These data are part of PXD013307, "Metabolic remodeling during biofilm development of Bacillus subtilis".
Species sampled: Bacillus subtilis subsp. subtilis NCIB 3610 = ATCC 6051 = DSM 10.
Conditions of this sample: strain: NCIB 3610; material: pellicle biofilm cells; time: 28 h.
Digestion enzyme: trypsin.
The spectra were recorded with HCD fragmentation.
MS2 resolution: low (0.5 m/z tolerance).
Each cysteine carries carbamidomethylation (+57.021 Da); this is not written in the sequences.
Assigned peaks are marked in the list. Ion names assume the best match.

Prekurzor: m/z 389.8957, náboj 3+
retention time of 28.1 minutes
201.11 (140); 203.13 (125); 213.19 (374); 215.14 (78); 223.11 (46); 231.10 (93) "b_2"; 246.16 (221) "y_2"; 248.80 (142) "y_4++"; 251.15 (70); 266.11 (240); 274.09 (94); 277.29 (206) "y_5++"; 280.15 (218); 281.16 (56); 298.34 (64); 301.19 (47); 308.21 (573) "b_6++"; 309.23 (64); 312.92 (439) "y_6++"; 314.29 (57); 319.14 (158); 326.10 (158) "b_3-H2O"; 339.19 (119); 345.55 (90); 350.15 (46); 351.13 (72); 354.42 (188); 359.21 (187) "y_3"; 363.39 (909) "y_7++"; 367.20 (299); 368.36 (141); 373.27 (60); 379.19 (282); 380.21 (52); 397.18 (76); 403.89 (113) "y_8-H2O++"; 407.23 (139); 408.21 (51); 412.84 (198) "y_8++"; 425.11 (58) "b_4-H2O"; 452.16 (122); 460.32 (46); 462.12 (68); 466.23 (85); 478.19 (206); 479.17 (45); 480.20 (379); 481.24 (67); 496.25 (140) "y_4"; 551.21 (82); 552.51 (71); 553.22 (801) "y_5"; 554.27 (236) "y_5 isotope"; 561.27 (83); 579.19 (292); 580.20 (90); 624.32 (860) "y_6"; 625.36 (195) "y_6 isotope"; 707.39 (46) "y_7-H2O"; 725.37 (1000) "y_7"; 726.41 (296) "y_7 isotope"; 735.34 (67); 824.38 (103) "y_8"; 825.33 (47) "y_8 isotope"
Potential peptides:
#1 ETLVTAGHIVK, probability 0.99
PTMs: none; Intensity explained: 58%; Cleavages seen: 8 of 10; Taxon: Bacillus subtilis